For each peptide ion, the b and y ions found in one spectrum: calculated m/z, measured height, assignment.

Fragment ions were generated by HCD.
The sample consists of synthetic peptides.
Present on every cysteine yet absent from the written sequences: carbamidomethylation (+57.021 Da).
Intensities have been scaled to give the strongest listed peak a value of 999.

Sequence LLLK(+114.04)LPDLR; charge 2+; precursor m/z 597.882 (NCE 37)
```
175.119/110 (y(1))
227.175/280 (b(2))
288.203/999 (y(2))
340.259/20 (b(3))
403.230/30 (y(3))
428.256/20 (y(6) 2+)
484.798/40 (y(7) 2+)
500.283/440 (y(4))
582.397/50 (b(4))
613.367/450 (y(5))
695.481/10 (b(5))
855.505/420 (y(6))
968.589/450 (y(7))
1081.673/50 (y(8))
```

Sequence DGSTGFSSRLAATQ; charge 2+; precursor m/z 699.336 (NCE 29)
```
147.076/999 (y(1))
173.056/110 (b(2))
248.124/979 (y(2))
260.088/160 (b(3))
319.161/190 (y(3))
361.135/40 (b(4))
390.198/50 (y(4))
418.157/80 (b(5))
448.199/40 (b(9) 2+)
503.282/30 (y(5))
504.741/30 (b(10) 2+)
540.259/60 (b(11) 2+)
565.225/50 (b(6))
569.796/30 (y(11) 2+)
575.778/40 (b(12) 2+)
626.302/50 (b(13) 2+)
652.257/20 (b(7))
659.383/80 (y(6))
746.416/280 (y(7))
833.448/919 (y(8))
895.390/140 (b(9))
980.516/519 (y(9))
1008.474/140 (b(10))
1037.537/819 (y(10))
1079.512/509 (b(11))
1138.585/210 (y(11))
1150.549/599 (b(12))
1251.596/240 (b(13))
```

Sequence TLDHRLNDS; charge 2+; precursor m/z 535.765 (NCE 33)
```
215.139/200 (b(2))
312.167/40 (b(5) 2+)
330.166/70 (b(3))
371.186/190 (y(6) 2+)
425.730/100 (b(7) 2+)
428.699/240 (y(7) 2+)
483.244/290 (b(8) 2+)
485.241/180 (y(8) 2+)
604.305/190 (y(5))
741.364/719 (y(6))
856.391/999 (y(7))
969.475/70 (y(8))
```

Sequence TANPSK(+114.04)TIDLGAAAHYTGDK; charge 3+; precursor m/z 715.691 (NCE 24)
```
147.113/20 (y(1))
173.092/150 (b(2))
287.135/120 (b(3))
396.188/30 (y(7) 2+)
431.706/20 (y(8) 2+)
467.225/30 (y(9) 2+)
495.736/50 (y(10) 2+)
552.278/80 (y(11) 2+)
583.272/40 (y(5))
609.791/40 (y(12) 2+)
666.333/50 (y(13) 2+)
716.857/140 (y(14) 2+)
720.331/70 (y(6))
791.368/70 (y(7))
837.926/70 (y(15) 2+)
862.405/70 (y(8))
881.442/90 (y(16) 2+)
929.968/999 (y(17) 2+)
933.442/60 (y(9))
986.990/260 (y(18) 2+)
990.464/100 (y(10))
999.979/40 (b(19) 2+)
1042.516/30 (b(9))
1218.575/60 (y(12))
```

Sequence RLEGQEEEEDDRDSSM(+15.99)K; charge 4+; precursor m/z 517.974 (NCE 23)
```
270.192/240 (b(2))
292.661/120 (b(5) 2+)
357.182/90 (b(6) 2+)
381.180/20 (y(3))
399.235/460 (b(3))
409.831/20 (y(10) 3+)
421.704/50 (b(7) 2+)
427.687/130 (y(7) 2+)
452.846/20 (y(11) 3+)
456.257/320 (b(4))
468.212/40 (y(4))
485.201/200 (y(8) 2+)
538.546/10 (y(13) 3+)
549.722/589 (y(9) 2+)
583.239/20 (y(5))
584.315/609 (b(5))
614.243/999 (y(10) 2+)
678.765/879 (y(11) 2+)
713.358/280 (b(6))
743.286/739 (y(12) 2+)
842.400/70 (b(7))
```

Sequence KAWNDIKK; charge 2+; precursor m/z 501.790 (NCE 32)
```
147.113/707 (y(1))
200.139/122 (b(2))
275.208/487 (y(2))
386.219/122 (b(3))
388.292/366 (y(3))
503.319/98 (y(4))
615.289/560 (b(5))
617.362/195 (y(5))
728.373/341 (b(6))
803.441/707 (y(6))
856.468/317 (b(7))
874.478/999 (y(7))
```

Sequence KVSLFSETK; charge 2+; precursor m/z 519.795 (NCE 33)
```
147.113/100 (y(1))
228.171/80 (b(2))
248.160/300 (y(2))
315.203/20 (b(3))
377.203/50 (y(3))
428.287/20 (b(4))
464.235/180 (y(4))
575.355/20 (b(5))
611.304/200 (y(5))
662.387/20 (b(6))
724.388/110 (y(6))
791.430/70 (b(7))
811.420/999 (y(7))
892.477/60 (b(8))
910.488/420 (y(8))
```

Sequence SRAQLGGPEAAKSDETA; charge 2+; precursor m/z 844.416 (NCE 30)
```
191.103/80 (y(2))
244.140/40 (b(2))
315.178/40 (b(3))
443.236/180 (b(4))
448.733/40 (b(9) 2+)
484.251/120 (b(10) 2+)
522.204/50 (y(5))
556.320/290 (b(5))
583.817/60 (b(12) 2+)
613.342/220 (b(6))
627.333/370 (b(13) 2+)
650.299/350 (y(6))
670.363/260 (b(7))
684.847/889 (b(14) 2+)
721.336/170 (y(7))
749.368/659 (b(15) 2+)
792.373/110 (y(8))
799.892/420 (b(16) 2+)
896.458/500 (b(9))
967.496/589 (b(10))
1018.469/60 (y(10))
1038.533/999 (b(11))
1075.490/50 (y(11))
1132.512/120 (y(12))
1166.628/340 (b(12))
```

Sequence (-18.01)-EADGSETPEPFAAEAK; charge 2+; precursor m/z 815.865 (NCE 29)
```
147.113/80 (y(1))
183.076/50 (b(2))
218.150/170 (y(2))
298.103/70 (b(3))
347.193/70 (y(3))
355.125/190 (b(4))
418.230/130 (y(4))
442.157/190 (b(5))
480.245/40 (y(9) 2+)
489.267/90 (y(5))
530.769/20 (y(10) 2+)
571.199/40 (b(6))
636.335/20 (y(6))
638.806/30 (y(12) 2+)
672.247/150 (b(7))
733.388/440 (y(7))
862.430/50 (y(8))
959.483/999 (y(9))
1060.531/310 (y(10))
1189.573/90 (y(11))
1276.606/20 (y(12))
```

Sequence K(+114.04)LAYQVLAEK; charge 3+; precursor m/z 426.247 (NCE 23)
```
147.113/100 (y(1))
214.137/20 (b(3) 2+)
230.642/120 (y(4) 2+)
276.155/100 (y(2))
280.176/60 (y(5) 2+)
295.668/30 (b(4) 2+)
344.205/30 (y(6) 2+)
347.193/430 (y(3))
356.229/170 (b(2))
359.698/240 (b(5) 2+)
409.232/60 (b(6) 2+)
425.737/80 (y(7) 2+)
427.266/460 (b(3))
460.277/999 (y(4))
559.345/839 (y(5))
590.330/380 (b(4))
687.404/210 (y(6))
718.388/569 (b(5))
817.457/230 (b(6))
850.467/70 (y(7))
921.504/10 (y(8))
```

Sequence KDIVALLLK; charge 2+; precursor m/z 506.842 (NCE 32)
```
147.113/999 (y(1))
244.129/344 (b(2))
260.197/803 (y(2))
357.213/295 (b(3))
373.281/377 (y(3))
456.282/147 (b(4))
486.365/229 (y(4))
527.319/229 (b(5))
557.402/508 (y(5))
640.403/721 (b(6))
656.471/573 (y(6))
753.487/852 (b(7))
769.555/524 (y(7))
866.571/213 (b(8))
884.582/868 (y(8))
```

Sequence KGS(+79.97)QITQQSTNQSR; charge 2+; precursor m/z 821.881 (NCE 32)
```
175.119/100 (y(1))
186.124/250 (b(2))
262.151/130 (y(2))
353.122/60 (b(3))
390.210/90 (y(3))
481.181/30 (b(4))
504.252/130 (y(4))
525.252/10 (y(9) 2+)
594.265/120 (b(5))
605.300/160 (y(5))
645.823/30 (y(11) 2+)
692.332/470 (y(6))
695.312/40 (b(6))
820.391/460 (y(7))
823.371/60 (b(7))
948.449/400 (y(8))
951.430/50 (b(8))
1038.462/10 (b(9))
1049.497/999 (y(9))
1139.509/10 (b(10))
1162.581/280 (y(10))
1253.552/20 (b(11))
1290.640/230 (y(11))
1381.611/20 (b(12))
1457.638/20 (y(12))
```